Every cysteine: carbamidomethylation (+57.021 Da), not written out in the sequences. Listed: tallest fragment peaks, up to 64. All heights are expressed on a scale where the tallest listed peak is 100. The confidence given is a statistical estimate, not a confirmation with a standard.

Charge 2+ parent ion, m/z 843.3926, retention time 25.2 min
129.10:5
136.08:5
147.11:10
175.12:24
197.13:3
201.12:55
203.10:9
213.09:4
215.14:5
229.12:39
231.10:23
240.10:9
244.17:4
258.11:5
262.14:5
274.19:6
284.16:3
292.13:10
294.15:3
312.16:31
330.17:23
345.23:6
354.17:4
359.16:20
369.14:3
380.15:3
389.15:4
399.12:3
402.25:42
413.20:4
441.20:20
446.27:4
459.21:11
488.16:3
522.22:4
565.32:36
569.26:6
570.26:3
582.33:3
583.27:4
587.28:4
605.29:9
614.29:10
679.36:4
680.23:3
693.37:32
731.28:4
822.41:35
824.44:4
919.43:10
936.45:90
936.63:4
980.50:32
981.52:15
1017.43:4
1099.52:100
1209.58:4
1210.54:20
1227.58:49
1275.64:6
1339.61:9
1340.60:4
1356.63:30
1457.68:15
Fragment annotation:
y1 175.12
y2 274.19
y3 345.23
y4 402.25
y5 565.32
y6 693.37
y7 822.41
y8 936.45
y9 1099.52
y10 1227.58
y10^2+ 614.29
y11 1356.63
y12 1457.68
b2 229.12
b3 330.17
b4 459.21
b5 587.28
y8-NH3 919.43
y10-H2O 1209.58
y10-NH3 1210.54
y10-H2O^2+ 605.29
y11-NH3 1339.61
b3-H2O 312.16
b4-H2O 441.20
b5-H2O 569.26
a2 201.12
int LT-H2O 197.13
int TE-CO 203.10
int TE-H2O 213.09
int LT 215.14
int TE 231.10
int EQ-H2O 240.10
int EQ 258.11
int QY 292.13
int TEQ 359.16
int TEQY 522.22
imm Y 136.08
Candidates, best first:
* DLTEQYNEQYGAVR (confident)
Modifications: none
Calculated monoisotopic mass: 1684.7693 Da
Cleavages seen: 12 of 13
Observed mass: 1684.771 Da
Order not fixed by the main ion series: D1-L2

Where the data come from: This one is from Homo sapiens. Fragmentation method: HCD.